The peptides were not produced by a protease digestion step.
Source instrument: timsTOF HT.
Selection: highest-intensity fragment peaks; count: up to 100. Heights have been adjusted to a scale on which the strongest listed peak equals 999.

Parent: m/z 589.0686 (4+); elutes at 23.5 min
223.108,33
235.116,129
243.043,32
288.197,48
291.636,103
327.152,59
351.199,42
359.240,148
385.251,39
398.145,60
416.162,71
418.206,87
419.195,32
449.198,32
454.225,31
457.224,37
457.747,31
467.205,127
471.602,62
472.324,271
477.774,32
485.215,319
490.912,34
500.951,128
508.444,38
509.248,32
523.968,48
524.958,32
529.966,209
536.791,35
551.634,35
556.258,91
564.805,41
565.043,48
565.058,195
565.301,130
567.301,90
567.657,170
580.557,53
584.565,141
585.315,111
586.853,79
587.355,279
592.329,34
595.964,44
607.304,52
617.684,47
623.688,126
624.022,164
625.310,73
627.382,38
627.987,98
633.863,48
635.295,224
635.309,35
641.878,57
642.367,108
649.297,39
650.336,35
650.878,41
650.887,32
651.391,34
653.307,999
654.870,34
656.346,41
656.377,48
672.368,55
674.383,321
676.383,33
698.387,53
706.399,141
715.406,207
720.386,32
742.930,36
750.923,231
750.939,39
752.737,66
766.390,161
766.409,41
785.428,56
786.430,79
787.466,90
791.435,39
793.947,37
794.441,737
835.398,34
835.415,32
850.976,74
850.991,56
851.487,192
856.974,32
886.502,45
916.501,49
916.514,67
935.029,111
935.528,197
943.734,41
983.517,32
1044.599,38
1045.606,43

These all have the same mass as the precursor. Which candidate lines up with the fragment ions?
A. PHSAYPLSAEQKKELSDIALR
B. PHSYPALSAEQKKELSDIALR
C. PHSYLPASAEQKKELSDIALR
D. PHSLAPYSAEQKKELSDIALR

Best fit: B
Matched b and y ions per candidate: 24 for A, 28 for B, 22 for C and 19 for D.

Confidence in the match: 99%
Fragment matches: 235.116 b2, 288.197 y2, 291.636 b5++, 327.152 b6++, 359.240 y3, 418.206 b8-H2O++, 419.195 int SYPA, 467.205 b4-H2O, 472.324 y4, 485.215 b4, 500.951 y13+++, 529.966 y14+++, 564.805 y20++++, 567.657 y15+++, 584.565 prec-H2O++++, 586.853 y10++, 587.355 y5, 623.688 y17+++, 624.022 y17+++ isotope, 625.310 a6, 627.987 b17+++, 635.295 b6-H2O, 641.878 y11-H2O++, 642.367 y11-NH3++, 650.878 y11++, 653.307 b6, 656.377 y6-H2O, 674.383 y6, 706.399 y12-H2O++, 715.406 y12++, 750.923 y13++, 752.737 y20+++, 766.390 b7, 785.428 y14-H2O++, 787.466 y7, 794.441 y14++, 835.415 b8-H2O, 850.976 y15++, 886.502 y16++, 916.514 y8, 935.029 y17++, 935.528 y17++ isotope, 1044.599 y9, 1045.606 y9 isotope